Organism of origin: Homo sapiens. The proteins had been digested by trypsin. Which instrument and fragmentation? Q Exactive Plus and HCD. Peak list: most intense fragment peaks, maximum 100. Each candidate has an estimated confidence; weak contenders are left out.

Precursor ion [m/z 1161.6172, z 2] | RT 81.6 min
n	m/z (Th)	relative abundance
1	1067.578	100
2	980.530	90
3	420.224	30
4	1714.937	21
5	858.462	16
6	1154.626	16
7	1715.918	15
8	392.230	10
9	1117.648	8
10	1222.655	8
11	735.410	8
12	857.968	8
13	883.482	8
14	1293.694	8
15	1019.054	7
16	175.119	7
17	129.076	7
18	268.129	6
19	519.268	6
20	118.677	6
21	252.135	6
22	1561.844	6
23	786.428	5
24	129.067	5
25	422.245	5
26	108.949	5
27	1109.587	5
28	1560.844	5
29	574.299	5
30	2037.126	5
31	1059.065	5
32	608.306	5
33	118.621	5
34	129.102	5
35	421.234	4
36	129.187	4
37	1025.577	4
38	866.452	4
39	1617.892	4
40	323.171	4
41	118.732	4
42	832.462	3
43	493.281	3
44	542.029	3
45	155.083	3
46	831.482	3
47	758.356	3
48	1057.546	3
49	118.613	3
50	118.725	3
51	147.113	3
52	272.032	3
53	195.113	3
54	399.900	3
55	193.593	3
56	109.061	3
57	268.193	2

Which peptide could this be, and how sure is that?
TSPPGPAPGPGLALEPPPGLASWR [99%]

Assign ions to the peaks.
[(155.083, "PG internal"), (175.119, "y1"), (195.113, "PP internal"), (252.135, "PPG internal"), (268.129, "b3-H2O"), (323.171, "PGPA internal"), (420.224, "PPGPA internal"), (493.281, "PGPGLA internal"), (519.268, "y4"), (608.306, "b7"), (786.428, "y7"), (857.968, "y17 2+"), (866.452, "y8-NH3"), (883.482, "y8"), (980.530, "y9"), (1019.054, "y21 2+"), (1059.065, "y22-NH3 2+"), (1067.578, "y22 2+"), (1109.587, "y10"), (1222.655, "y11"), (1293.694, "y12"), (1560.844, "y15"), (1561.844, "y15 iso1"), (1617.892, "y16"), (1714.937, "y17"), (2037.126, "y21")]

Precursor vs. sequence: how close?
Calc. m/z 1161.6157, error +1.3 ppm.